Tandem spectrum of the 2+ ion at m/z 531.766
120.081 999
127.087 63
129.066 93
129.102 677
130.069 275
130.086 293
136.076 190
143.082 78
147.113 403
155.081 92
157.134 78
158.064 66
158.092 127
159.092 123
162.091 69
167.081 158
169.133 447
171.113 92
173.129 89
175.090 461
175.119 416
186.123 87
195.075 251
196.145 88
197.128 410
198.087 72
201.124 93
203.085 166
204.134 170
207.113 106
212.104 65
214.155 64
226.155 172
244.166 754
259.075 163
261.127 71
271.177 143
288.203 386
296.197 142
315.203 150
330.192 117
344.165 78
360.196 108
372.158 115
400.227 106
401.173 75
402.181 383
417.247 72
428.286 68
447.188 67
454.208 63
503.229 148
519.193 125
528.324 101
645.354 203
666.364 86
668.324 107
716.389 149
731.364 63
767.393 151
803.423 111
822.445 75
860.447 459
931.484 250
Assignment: MAGSADIEIR [almost certain, 99%]
Modified residues: none; Formula: C43H75N13O16S; Calculated mass: 1061.5175 Da; Explained intensity: 24%; Backbone bonds with an ion: 8 of 9; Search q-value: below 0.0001; From protein: Phosphoheptose isomerase (gmhA, B4EUT1); Residues: 152-161; Taxon: Proteus mirabilis; Precursor neutral mass: 1061.517 Da; Residues whose order the peaks leave open: D6-I7
Peak assignments: {"158.092": "y(1)-17", "175.090": "a(2)", "175.119": "y(1)", "203.085": "b(2)", "271.177": "y(2)-17", "288.203": "y(2)", "417.247": "y(3)", "645.354": "y(5)", "716.389": "y(6)", "803.423": "y(7)", "860.447": "y(8)", "931.484": "y(9)"}

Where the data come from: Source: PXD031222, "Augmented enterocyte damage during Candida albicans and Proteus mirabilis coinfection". The study covers Candida albicans and Proteus mirabilis HI4320. Conditions of this sample: strain: HI4320; medium: KBM cell culture medium; treatment: none (unconditioned medium); time: 5 h. Digested with trypsin. The measurements were made on Q Exactive HF.